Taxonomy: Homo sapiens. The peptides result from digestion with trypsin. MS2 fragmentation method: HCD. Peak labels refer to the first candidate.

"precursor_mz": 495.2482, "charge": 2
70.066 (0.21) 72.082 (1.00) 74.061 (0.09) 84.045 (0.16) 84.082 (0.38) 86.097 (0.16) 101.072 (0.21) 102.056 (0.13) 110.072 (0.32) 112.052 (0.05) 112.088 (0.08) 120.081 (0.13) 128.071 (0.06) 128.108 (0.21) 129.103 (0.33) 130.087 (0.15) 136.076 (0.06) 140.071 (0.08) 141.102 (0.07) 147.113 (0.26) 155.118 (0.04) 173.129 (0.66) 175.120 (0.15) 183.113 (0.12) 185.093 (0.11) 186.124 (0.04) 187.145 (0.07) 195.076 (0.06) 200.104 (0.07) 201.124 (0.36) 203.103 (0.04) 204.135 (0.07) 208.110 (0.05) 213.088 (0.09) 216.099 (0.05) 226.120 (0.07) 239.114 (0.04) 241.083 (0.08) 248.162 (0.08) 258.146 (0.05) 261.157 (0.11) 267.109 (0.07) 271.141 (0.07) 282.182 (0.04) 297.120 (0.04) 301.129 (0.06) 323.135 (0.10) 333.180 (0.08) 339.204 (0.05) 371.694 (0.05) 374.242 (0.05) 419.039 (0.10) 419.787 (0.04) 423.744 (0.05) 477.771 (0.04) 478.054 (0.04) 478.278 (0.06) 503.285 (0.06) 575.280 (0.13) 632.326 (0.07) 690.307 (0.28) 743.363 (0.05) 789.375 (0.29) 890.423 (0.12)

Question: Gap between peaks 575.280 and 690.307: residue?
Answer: gap=115.027; residue=aspartate (D); residue mass=115.027

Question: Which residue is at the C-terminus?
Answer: Lysine (K)

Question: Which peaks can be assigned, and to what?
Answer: 147.113 is y1+; 333.180 is y3+; 575.280 is y5+; 690.307 is y6+; 789.375 is y7+; 890.423 is y8+; 201.124 is b2+; 129.103 is y1-H2O+; 130.087 is y1-NH3+; 258.146 is y2-H2O+; 183.113 is b2-H2O+; 282.182 is b3-H2O+; 173.129 is a2+; 72.082 is Imm-V; 74.061 is Imm-T; 84.045 is Imm-E-H2O; 84.082 is Imm-K-NH3; 101.072 is Imm-Q; 102.056 is Imm-E

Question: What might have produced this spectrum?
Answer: VTVDNQGEK
ID confidence: very high, 99%

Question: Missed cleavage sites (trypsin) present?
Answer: None present.

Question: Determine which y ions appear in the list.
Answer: y1, y3, y5, y6, y7 and y8.

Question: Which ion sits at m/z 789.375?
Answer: The ion at m/z 789.375 is y7+, corresponding to the last 7 residues (VDNQGEK), charge 1+.